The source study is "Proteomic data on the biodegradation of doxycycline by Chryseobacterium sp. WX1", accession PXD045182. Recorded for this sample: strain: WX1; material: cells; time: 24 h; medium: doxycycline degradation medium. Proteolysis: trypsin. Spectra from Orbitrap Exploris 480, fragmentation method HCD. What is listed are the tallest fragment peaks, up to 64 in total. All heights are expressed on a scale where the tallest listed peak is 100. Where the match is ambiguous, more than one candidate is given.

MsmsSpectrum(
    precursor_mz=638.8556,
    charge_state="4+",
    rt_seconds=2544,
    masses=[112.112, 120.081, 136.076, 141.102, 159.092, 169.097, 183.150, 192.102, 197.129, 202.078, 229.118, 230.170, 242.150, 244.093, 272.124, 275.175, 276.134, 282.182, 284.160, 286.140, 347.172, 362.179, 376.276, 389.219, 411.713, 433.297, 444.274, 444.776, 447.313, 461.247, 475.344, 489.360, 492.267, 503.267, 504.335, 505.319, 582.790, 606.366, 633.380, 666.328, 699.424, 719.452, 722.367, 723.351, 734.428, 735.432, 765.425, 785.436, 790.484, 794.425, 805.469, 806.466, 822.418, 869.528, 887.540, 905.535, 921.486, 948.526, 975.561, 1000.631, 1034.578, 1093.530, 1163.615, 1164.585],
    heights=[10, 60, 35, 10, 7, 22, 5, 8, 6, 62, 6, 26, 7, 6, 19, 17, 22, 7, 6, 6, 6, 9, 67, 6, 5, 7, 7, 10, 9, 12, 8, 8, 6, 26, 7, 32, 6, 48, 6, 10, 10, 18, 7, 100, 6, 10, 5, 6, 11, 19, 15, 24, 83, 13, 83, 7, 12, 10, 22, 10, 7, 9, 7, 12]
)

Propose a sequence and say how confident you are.
[+229.1629]-SADYGVVGDAFQIIPALTEK[+229.1629] (very high, 99%)

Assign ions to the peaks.
- 120.08: imm F
- 136.08: imm Y
- 141.10: int(PA-28)
- 169.10: int(PA)
- 230.17: intact tag
- 242.15: int(QI)
- 244.09: int(GDA)
- 272.12: int(VGD)
- 276.13: int(FQ)
- 282.18: int(IPA)
- 347.17: int(AFQ)
- 376.28: y1
- 389.22: int(FQI)
- 444.27: y6^2+
- 503.27: b3
- 505.32: y2
- 606.37: y3
- 666.33: b4
- 719.45: y4
- 723.35: b5
- 790.48: y5
- 794.43: a6
- 822.42: b6
- 869.53: y6-18
- 887.54: y6
- 921.49: b7
- 1000.63: y7
- 1093.53: b9
- 1164.59: b10

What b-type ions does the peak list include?
b3, b4, b5, b6, b7, b9 and b10.